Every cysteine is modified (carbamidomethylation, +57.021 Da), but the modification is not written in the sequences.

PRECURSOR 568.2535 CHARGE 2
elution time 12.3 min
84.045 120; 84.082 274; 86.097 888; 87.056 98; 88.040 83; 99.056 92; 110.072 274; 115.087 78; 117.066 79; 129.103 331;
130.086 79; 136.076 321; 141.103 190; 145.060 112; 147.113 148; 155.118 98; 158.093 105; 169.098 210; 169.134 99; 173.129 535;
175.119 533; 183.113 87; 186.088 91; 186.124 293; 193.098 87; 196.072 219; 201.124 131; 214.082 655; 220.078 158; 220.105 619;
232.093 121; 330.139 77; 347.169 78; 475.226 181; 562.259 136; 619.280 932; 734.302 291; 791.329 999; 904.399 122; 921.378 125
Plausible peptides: {"GSSLGDGSGAGDR": "99%"}
Error: +2.0 ppm
Matched intensity: 60%
Backbone bonds with an ion: 9 of 12
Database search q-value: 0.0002
Source protein: Cell division cycle protein 48 homologue, putative (PF3D7_0619400, C6KT34)
Residues: 590-602
Fragment annotation:
86.097 → immonium L/I
88.040 → immonium D
117.066 → a2
145.060 → b2
158.093 → y1-NH3
173.129 → int(SL-CO)
175.119 → y1
183.113 → int(SL-H2O)
186.088 → int(GAG)
201.124 → int(SL)
214.082 → b3-H2O
232.093 → b3
330.139 → y3-NH3
347.169 → y3
475.226 → y5
562.259 → y6
619.280 → y7
734.302 → y8
791.329 → y9

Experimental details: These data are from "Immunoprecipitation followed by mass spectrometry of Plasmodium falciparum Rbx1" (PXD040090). Sample source (organism): Plasmodium falciparum 3D7. Sample conditions: genotype: episomal PfRbx1-myc expression; treatment: Myc-Trap immunoprecipitation; extract: anti-Myc immunoprecipitate eluate. Peptides were generated by digestion with trypsin. The fragmentation method was HCD, and the measurements were made on Q Exactive HF.